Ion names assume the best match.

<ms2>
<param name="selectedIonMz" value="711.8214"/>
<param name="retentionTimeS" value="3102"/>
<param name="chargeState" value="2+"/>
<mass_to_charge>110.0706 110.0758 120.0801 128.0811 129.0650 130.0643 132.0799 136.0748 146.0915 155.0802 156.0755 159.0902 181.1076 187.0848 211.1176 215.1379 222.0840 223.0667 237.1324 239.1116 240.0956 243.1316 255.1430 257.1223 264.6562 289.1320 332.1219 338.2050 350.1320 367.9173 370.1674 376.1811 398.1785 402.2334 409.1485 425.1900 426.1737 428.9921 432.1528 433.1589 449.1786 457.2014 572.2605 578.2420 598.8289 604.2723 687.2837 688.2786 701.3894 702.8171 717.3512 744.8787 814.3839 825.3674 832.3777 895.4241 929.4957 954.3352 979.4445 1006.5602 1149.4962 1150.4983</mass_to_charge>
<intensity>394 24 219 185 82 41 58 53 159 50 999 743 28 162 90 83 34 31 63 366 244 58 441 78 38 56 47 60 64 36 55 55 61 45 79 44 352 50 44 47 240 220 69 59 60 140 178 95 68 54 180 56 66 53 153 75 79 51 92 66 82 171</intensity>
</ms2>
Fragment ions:
* 156.0755 = y1
* 255.1430 = y2
* 370.1674 = y3
* 457.2014 = y4
* 604.2723 = y5
* 717.3512 = y6
* 832.3777 = y7
* 979.4445 = y8
* 257.1223 = b2
* 237.1324 = y2-H2O
* 239.1116 = b2-H2O
* 240.0956 = b2-NH3
* 425.1900 = b3-H2O
* 426.1737 = b3-NH3
* 572.2605 = b4-H2O
* 687.2837 = b5-H2O
* 1149.4962 = b9-H2O
* 332.1219 = internal FSD-H2O
* 350.1320 = internal FSD
* 376.1811 = internal FDL
* 449.1786 = internal WFD
* 110.0706 = H immonium
* 120.0801 = F immonium
* 159.0902 = W immonium
* 1150.4983 = b9-H2O 13C
Top hit: QQWFDLFSDVH as its M+1 isotope
Chance of being right: 90%
Elemental formula: C67H88N16O19
Calculated monoisotopic mass: 1420.6412 Da
Explained intensity: 70%
Cleavages seen: 9 of 10
Protein match: Cullin-5 (CUL5, Q93034)
Species: Homo sapiens
Residues whose order the peaks leave open: none

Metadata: The sample derives from Homo sapiens. Fragmentation type: HCD.